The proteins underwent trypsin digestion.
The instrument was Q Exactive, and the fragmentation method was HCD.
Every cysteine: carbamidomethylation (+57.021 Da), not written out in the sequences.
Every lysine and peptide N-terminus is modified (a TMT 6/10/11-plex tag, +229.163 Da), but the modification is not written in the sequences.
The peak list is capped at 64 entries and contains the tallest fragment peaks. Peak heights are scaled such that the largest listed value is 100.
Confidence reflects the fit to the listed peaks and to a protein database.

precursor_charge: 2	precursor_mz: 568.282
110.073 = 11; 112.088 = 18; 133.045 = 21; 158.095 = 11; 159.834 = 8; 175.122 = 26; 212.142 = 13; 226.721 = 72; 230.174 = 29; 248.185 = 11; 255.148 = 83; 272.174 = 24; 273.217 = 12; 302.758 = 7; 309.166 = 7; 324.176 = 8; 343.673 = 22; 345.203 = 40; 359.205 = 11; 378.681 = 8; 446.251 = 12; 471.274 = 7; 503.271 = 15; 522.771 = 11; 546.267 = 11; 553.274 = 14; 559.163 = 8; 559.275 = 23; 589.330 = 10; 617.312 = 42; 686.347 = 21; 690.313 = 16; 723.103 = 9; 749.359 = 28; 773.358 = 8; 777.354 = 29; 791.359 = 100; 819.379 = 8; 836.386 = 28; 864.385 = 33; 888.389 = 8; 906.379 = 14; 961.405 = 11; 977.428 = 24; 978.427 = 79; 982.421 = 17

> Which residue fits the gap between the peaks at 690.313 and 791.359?
Taking the difference yields 101.046, in agreement with threonine (T), residue mass 101.048.

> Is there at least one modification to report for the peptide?
No, there is none to report.

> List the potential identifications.
#1 DTGNCSPR 0.99

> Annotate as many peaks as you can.
112.09 imm R-NH3, 133.05 imm C(cam), 158.10 y1-NH3+, 175.12 y1+, 230.17 cleaved tag, 255.15 y2-NH3+, 272.17 y2+, 345.20 b1+, 359.21 y3+, 446.25 b2+, 503.27 b3+, 559.28 parent-H2O++, 589.33 a4+, 617.31 b4+, 690.31 y6+, 749.36 a5+, 773.36 y7-H2O+, 777.35 b5+, 791.36 y7+, 836.39 a6+, 864.39 b6+

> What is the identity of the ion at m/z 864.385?
What appears at m/z 864.385 is b6+, namely the first 6 residues (DTGNCS), charge 1+.

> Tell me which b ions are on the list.
b1, b2, b3, b4, b5 and b6.

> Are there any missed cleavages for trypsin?
The peptide contains none.